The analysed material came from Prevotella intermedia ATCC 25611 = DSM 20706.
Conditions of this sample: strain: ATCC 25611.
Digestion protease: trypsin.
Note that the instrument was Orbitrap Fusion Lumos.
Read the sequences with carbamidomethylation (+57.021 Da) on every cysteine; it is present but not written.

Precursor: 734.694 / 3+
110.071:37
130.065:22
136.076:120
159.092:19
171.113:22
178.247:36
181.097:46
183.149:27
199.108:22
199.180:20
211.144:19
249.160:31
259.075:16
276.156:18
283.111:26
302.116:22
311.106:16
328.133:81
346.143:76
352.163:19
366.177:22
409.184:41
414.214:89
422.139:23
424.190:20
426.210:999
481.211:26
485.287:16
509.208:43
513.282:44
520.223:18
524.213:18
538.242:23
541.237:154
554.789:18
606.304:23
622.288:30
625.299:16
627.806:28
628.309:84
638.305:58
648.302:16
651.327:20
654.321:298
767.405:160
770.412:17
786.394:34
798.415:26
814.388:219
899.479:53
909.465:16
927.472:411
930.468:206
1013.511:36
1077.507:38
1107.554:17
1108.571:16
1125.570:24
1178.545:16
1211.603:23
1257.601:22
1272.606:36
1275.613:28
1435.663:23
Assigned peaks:
426.210 y4
541.237 y5
654.321 y6
767.405 y7
930.468 y8
1077.507 y9
1178.545 y10
1275.613 y11
638.305 y11^2
414.214 b3
513.282 b4
628.309 b5
814.388 b6
927.472 b7
1125.570 b9
1272.606 b10
1435.663 b11
409.184 y4-17
524.213 y5-17
1013.511 y9-64
1211.603 y11-64
1257.601 y11-18
606.304 y11-64^2
909.465 b7-18
1107.554 b9-18
627.806 b10-18^2
249.160 a2
485.287 a4
786.394 a6
899.479 a7
171.113 int. PT-28
181.097 int. PT-18
183.149 int. IP-28
199.108 int. PT
211.144 int. IP
283.111 int. M[Oxidation]Y-28
302.116 int. DW
311.106 int. M[Oxidation]Y
328.133 int. PTM[Oxidation]-18
346.143 int. PTM[Oxidation]
352.163 int. HVD
424.190 int. M[Oxidation]YL
509.208 int. PTM[Oxidation]Y
538.242 int. HVDW
622.288 int. PTM[Oxidation]YL
110.071 imm(H)
136.076 imm(Y)
159.092 imm(W)
ID: LYHVDWIPTM[Oxidation]YLIDPN[Ammonia-loss]GR [70%]
Neutral mass: 2201.060 Da